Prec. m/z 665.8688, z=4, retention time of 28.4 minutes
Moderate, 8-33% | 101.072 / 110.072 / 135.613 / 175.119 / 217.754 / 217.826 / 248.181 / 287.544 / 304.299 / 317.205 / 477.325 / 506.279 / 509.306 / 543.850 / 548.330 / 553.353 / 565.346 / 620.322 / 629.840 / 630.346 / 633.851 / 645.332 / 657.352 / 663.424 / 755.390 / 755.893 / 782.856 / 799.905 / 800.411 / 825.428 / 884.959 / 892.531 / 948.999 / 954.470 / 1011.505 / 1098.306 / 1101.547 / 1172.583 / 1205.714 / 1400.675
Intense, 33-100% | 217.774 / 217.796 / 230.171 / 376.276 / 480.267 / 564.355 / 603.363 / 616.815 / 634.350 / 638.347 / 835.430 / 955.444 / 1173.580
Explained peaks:
376.276 → y1
477.325 → y2
564.355 → y3
663.424 → y4
892.531 → y6
616.815 → b9^2
799.905 → b13^2
835.430 → b14^2
884.959 → b15^2
948.999 → b16^2
1101.547 → b8-17
755.390 → b12-18^2
101.072 → Q immonium
230.171 → cleaved tag
755.893 → b12-18^2 M+1
800.411 → b13^2 M+1
Candidate peptides: {"[TMT6plex]-TGQEYRPGNPPTAAVQTVSTK[TMT6plex]": 0.99}
Mods: a TMT 6/10/11-plex tag on the N-terminus and a TMT 6/10/11-plex tag on K21 | Mass error: +4.7 ppm | Explained intensity: 41% | Bond coverage: 9 of 20 | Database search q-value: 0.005

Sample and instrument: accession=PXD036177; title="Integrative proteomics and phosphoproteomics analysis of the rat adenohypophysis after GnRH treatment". The biological source of the sample is Rattus norvegicus. Recorded for this sample: material: adenohypophysis; multiplexed conditions: negative control and GnRH (gonadorelin) treated. Digestion protease: trypsin. For these measurements the instrument was Q Exactive HF and fragmentation was done by HCD.